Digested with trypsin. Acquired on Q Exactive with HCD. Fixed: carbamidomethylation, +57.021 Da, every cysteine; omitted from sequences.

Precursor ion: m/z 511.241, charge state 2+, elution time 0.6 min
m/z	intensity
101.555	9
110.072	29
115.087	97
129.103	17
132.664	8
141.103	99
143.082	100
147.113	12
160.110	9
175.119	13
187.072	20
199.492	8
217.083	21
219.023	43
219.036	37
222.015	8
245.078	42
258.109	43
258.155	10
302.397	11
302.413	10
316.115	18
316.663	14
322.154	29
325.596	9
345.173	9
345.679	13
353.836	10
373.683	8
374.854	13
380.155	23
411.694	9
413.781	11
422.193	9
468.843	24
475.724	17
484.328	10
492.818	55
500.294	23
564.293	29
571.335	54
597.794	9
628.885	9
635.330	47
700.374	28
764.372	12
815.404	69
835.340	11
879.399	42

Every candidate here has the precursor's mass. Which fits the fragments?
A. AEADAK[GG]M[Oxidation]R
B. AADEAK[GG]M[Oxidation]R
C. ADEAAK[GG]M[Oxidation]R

B, that is, AADEAK[GG]M[Oxidation]R.

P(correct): 0.99
Annotated peaks: y1 175.12, y2 322.15, y3 564.29, y4 635.33, y5 764.37, y6 879.40, y7^2 475.72, b2 143.08, b3 258.11, y2-CH4SO 258.16, y3-CH4SO 500.29, y4-CH4SO 571.34, y5-CH4SO 700.37, y5-H2O^2 373.68, y6-CH4SO 815.40, a2 115.09, internal ADE 316.12